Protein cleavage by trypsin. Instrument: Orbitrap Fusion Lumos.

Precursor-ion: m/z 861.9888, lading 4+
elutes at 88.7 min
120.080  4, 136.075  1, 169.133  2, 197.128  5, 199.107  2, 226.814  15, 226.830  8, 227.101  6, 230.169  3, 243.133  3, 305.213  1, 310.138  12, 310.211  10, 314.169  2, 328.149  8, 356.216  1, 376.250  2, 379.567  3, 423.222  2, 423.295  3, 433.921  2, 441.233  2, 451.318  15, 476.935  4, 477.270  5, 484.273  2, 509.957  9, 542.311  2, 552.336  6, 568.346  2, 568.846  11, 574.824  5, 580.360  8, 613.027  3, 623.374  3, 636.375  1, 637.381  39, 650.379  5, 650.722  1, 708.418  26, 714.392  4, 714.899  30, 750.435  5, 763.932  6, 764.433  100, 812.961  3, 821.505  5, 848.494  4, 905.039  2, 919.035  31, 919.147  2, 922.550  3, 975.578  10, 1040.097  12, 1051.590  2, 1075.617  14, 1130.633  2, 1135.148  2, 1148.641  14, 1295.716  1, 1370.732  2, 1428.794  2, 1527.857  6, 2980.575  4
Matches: {"(+304.21)-AQAEK(+304.21)YEVPVIIEAFPETLAGEK(+304.21)": "99%"}
Bonds covered: 18 of 22 | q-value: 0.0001 | Order taken from the database: Q2-K5, V10-I11
Labelled peaks: y1 at 451.318, y2 at 580.360, y3 at 637.381, y4 at 708.418, y5 at 821.505, y6 at 922.550, y7 at 1051.590, y8 at 1148.641, y8++ at 574.824, y9 at 1295.716, b1 at 376.250, b5++ at 568.846, b6++ at 650.379, b7 at 1428.794, b7++ at 714.899, b8 at 1527.857, b8++ at 764.433, b9++ at 812.961, b11++ at 919.035, b12++ at 975.578, b13++ at 1040.097, b14++ at 1075.617, y8-H2O at 1130.633, VP-CO internal at 169.133, VP internal at 197.128, PE-CO internal at 199.107, PE internal at 227.101, IE internal at 243.133, PET-H2O internal at 310.138, PVI internal at 310.211, IEA internal at 314.169, PET internal at 328.149, IIE internal at 356.216, PVII internal at 423.295, PETL internal at 441.233, PVIIE internal at 552.336, PVIIEA internal at 623.374, Imm-F at 120.080, Imm-Y at 136.075, tag ion at 305.213